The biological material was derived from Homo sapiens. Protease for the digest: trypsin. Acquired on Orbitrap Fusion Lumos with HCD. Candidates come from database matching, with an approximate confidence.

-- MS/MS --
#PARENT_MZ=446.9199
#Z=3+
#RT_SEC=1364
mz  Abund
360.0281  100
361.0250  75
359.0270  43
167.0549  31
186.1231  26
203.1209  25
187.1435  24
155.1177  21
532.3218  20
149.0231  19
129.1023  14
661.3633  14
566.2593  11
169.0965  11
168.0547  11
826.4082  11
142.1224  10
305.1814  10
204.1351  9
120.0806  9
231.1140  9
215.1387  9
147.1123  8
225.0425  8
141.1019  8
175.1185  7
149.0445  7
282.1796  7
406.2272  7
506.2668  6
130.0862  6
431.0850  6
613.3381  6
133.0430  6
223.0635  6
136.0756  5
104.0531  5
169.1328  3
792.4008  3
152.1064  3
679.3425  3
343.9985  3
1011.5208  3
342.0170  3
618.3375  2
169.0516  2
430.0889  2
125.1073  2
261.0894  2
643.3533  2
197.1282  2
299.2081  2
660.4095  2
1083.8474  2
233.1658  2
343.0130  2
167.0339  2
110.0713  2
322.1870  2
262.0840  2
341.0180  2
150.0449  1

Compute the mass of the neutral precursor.
1337.738 Da = 3 × (m/z − 1.00728).

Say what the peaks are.
immonium F	120.0806
y1-18	129.1023
y1-17	130.0862
immonium C(cam)	133.0430
y1	147.1123
y2-18	186.1231
a2	187.1435
b2-18	197.1282
y2	204.1351
b2	215.1387
y3	305.1814
y4	406.2272
y8^2	506.2668
y5	566.2593
y10^2	613.3381
b5	660.4095
y6	679.3425
y7	826.4082
y8	1011.5208

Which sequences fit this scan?
1. LTLK(+57.02)FIC(+57.02)TTGK: 0.90

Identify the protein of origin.
Green fluorescent protein (GFP, P42212, Aequorea victoria), residues 42 to 52.